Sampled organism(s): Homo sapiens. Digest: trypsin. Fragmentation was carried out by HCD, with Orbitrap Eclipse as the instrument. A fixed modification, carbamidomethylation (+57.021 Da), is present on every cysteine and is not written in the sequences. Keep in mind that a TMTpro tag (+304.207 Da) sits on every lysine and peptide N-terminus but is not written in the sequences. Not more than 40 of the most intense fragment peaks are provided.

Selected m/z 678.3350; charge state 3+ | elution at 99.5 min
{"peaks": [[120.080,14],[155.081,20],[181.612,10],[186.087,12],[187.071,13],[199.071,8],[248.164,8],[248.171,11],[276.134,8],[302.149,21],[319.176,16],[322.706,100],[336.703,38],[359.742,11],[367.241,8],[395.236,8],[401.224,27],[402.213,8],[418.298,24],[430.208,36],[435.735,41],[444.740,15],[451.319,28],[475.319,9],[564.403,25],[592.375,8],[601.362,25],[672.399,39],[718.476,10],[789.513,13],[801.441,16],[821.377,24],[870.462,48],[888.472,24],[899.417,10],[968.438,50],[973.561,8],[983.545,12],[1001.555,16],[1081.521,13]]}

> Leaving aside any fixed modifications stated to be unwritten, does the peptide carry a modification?
Yes, report phosphorylation on S4.

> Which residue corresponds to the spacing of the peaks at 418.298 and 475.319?
Measured gap 57.021 versus residue mass 57.021: a match to glycine (G).

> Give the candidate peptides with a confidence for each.
1) LGGS[Phospho]AESLIPGFQSTQG: 99%

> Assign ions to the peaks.
imm. F 120.08
y2-H2O 186.09
y2-NH3 187.07
internal-PGF 302.15
b1 418.30
internal-PGFQ 430.21
b2 475.32
b4-H3PO4 601.36
b5-H3PO4 672.40
b6-H3PO4 801.44
y8 821.38
b7-H3PO4 888.47
b6 899.42
b7-H2O 968.44
b8-H3PO4 1001.56
b8-H2O 1081.52

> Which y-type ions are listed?
y8.